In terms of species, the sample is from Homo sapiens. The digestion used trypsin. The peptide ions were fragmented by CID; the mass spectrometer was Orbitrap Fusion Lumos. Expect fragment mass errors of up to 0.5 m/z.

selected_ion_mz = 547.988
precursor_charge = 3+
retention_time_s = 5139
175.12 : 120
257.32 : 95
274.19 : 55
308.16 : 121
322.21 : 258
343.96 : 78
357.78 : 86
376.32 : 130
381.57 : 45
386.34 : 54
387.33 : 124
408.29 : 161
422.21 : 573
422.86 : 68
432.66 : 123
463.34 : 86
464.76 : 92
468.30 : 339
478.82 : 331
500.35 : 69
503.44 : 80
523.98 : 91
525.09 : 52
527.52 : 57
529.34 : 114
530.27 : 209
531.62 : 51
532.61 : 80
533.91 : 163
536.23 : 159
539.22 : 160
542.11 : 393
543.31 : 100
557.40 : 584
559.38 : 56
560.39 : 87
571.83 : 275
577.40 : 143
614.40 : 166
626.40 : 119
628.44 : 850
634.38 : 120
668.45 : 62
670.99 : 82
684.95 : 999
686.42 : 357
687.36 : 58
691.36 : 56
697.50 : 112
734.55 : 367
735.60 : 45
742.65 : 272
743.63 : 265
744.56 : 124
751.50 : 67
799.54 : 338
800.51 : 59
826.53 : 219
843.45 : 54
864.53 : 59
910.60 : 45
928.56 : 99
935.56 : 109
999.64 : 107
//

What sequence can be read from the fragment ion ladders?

The uncharged mass of the precursor at m/z 547.988 (3+) is 1640.942 Da.

With water plus a proton (19.018) as the starting point, the y ladder from the C-terminus reads:
y1 175.12: +156.10 = R
y2 274.19: +99.07 = V
y3 387.33: +113.14 = L/I
y5 557.40: +170.07 = possibly A + V, or G + L/I
y6 686.42: +129.02 = E
y7 799.54: +113.12 = L/I
y8 928.56: +129.02 = E
y9 999.64: +71.08 = A
From the last y ion to the whole peptide (MH+): 642.31 = a gap (residues unknown)

Start at 1.007 (a proton) and follow the b series from the N-terminus:
b1 386.34: +385.33 = R with the terminal +229.16
b? 843.45: +457.11 = a gap (residues unknown)

Across the two ladders, b 386.34 to the complement of y 999.64: 256.98 = possibly A + W, or C(+57.02) + P, or E + Q, or R + T

Result: (tmt)-R<256.98>AELE<170.07>LVR, incomplete where a mass is shown. L is written for L/I.

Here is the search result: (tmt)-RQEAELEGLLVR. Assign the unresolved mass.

The gap of 256.98 is QE, calculated 257.101.
The gap of 170.07 is GL, calculated 170.106.
Its calculated mass is 1640.941 Da, and the precursor gives 1640.942.

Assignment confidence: 99%
Interpreted peaks:
175.12  y1
274.19  y2
322.21  b3++
343.96  y6++
357.78  b4++
386.34  b1
387.33  y3
422.21  b5++
464.76  y8++
478.82  b6++
542.11  precursor-H2O+++
557.40  y5
571.83  b8++
626.40  b3-NH3
628.44  b9++
668.45  y6-H2O
684.95  b10++
686.42  y6
687.36  y6 M+1
697.50  b4-NH3
734.55  b11++
799.54  y7
800.51  y7 M+1
826.53  b5-NH3
843.45  b5
910.60  y8-H2O
928.56  y8
999.64  y9